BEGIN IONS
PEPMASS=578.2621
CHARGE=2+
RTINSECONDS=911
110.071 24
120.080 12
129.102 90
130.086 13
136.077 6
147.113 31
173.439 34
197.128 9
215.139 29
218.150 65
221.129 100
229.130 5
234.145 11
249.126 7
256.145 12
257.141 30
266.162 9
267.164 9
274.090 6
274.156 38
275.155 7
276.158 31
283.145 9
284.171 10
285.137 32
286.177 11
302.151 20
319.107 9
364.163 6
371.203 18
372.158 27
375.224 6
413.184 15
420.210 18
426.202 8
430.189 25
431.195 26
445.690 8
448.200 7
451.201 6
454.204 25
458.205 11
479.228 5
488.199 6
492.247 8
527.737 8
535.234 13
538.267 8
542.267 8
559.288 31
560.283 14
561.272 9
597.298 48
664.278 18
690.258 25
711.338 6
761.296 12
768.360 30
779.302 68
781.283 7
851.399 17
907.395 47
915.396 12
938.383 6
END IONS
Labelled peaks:
y1	147.113
y2	218.150
y4	420.210
y5	535.234
y6	664.278
y7	779.302
y8	907.395
y8^2	454.204
y9^2	527.737
b2	249.126
b4	492.247
b8	938.383
y1-H2O	129.102
y1-NH3	130.086
y7-H2O	761.296
y8-NH3^2	445.690
a2	221.129
internal KDED	488.199
immonium F	120.080
Call: TFKDEDSDAK, 99%
Mods: none
Monoisotopic mass: 1154.5091 Da
Precursor mass error: +0.4 ppm
Explained intensity: 43%
Bond coverage: 8 of 9
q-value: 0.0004
From protein: tRNA-specific 2-thiouridylase MnmA 1 (mnmA1, Q8R5X3)
Protein's organism: Fusobacterium nucleatum
Precursor neutral mass: 1154.510 Da
Order not shown by the fragments: S7-D8

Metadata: Species: Fusobacterium nucleatum subsp. nucleatum ATCC 23726. Sample conditions: strain: ATCC 23726. The digest was prepared with trypsin. Spectra were acquired by HCD fragmentation; the instrument was Orbitrap Fusion.